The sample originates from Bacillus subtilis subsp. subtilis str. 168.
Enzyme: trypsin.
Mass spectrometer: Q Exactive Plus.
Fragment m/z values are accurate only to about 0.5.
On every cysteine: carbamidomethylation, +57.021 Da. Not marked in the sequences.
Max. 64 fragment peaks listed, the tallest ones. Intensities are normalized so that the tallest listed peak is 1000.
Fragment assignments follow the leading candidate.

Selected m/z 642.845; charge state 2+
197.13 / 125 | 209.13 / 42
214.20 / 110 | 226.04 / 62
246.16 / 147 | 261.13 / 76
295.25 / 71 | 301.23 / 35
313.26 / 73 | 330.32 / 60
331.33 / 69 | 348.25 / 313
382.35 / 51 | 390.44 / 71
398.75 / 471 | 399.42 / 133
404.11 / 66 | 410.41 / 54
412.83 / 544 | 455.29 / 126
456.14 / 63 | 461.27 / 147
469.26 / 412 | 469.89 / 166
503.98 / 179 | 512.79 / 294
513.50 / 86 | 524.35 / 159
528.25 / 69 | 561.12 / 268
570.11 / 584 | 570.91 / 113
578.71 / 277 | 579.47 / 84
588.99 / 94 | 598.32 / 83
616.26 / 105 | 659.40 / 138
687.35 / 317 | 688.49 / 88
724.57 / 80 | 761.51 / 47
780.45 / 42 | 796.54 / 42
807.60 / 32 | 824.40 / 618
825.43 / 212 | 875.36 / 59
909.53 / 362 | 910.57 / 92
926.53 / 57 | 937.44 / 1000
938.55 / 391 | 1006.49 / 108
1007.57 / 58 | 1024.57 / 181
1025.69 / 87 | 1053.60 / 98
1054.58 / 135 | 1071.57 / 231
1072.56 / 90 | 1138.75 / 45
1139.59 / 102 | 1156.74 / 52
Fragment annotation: 261.13: y2 +NK; 348.25: y3 +S; 461.27: y4 +I; 598.32: y5 +H; 761.51: y6 +Y; 875.36: y7 +N; 1071.57: y9 +PV; 214.20: b2 +GR; 410.41: b4 +PV; 524.35: b5 +N; 687.35: b6 +Y; 824.40: b7 +H; 412.83: b7++; 937.44: b8 +I; 469.26: b8++; 1024.57: b9 +S; 512.79: b9++; 1138.75: b10 +N; 570.11: b10++; 330.32: y3-H2O; 1053.60: y9-H2O; 1054.58: y9-NH3; 197.13: b2-NH3; 1006.49: b9-H2O; 382.35: a4; 659.40: a6; 688.49: b6 13C; 825.43: b7 13C; 938.55: b8 13C; 1025.69: b9 13C; 1072.56: y9 13C
Assignment: GRPVNYHISNK (near certain)
Formula: C56H89N19O16
Share of listed intensity explained: 64%
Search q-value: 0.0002
From protein: Uncharacterized ABC transporter ATP-binding protein YhaQ (yhaQ, C0SPB4)
Taxon: Bacillus subtilis
Measured neutral mass: 1283.675 Da
Order taken from the database: G1-R2, P3-V4